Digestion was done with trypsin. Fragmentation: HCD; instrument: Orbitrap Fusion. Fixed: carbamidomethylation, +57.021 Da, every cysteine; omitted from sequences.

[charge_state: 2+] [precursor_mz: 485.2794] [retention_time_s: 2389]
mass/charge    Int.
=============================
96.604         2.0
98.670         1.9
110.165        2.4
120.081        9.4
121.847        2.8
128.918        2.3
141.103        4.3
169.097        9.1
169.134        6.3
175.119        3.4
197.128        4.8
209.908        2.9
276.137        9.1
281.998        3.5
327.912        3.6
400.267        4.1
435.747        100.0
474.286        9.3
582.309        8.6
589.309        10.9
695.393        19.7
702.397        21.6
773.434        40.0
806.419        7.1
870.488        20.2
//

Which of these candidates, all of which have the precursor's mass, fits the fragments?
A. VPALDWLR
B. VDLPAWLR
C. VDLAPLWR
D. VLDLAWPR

Answer: A
The b and y ions that match come to 8 for A, 4 for B, 4 for C and 3 for D.

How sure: confident
Assigned peaks: 175.12: y1+ | 474.29: y3+ | 589.31: y4+ | 702.40: y5+ | 773.43: y6+ | 870.49: y7+ | 435.75: y7++ | 197.13: b2+ | 169.13: a2+ | 141.10: internal-PA-CO | 169.10: internal-PA